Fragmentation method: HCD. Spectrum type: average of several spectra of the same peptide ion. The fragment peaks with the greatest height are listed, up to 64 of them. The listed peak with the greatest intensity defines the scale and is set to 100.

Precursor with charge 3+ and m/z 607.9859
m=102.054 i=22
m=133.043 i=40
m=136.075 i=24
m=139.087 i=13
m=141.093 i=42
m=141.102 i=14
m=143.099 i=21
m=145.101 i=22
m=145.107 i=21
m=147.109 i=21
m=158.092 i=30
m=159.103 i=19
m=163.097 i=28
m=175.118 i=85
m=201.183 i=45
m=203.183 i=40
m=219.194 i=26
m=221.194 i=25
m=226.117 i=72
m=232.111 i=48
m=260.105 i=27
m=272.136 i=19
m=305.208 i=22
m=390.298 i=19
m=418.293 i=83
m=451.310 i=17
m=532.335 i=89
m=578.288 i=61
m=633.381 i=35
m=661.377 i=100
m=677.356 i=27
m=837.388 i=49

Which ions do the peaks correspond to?
175.12 y1, 578.29 y5, 677.36 y6, 837.39 y7, 418.29 b1, 532.34 b2, 661.38 b3, 158.09 y1-NH3, 272.14 y2-NH3, 390.30 a1, 633.38 a3, 226.12 internal PQ, 232.11 internal VC(cam)-CO, 260.11 internal VC(cam), 102.05 E immonium, 133.04 C(cam) immonium, 305.21 cleaved tag

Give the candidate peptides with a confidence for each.
(itraq8)-LNEPQVC(cam)VSTTNR (confident)

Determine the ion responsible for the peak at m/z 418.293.
Ion: b1. m/z: 418.293. Corresponds to the first residue (L), charge 1+.

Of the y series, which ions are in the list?
y1, y5, y6 and y7.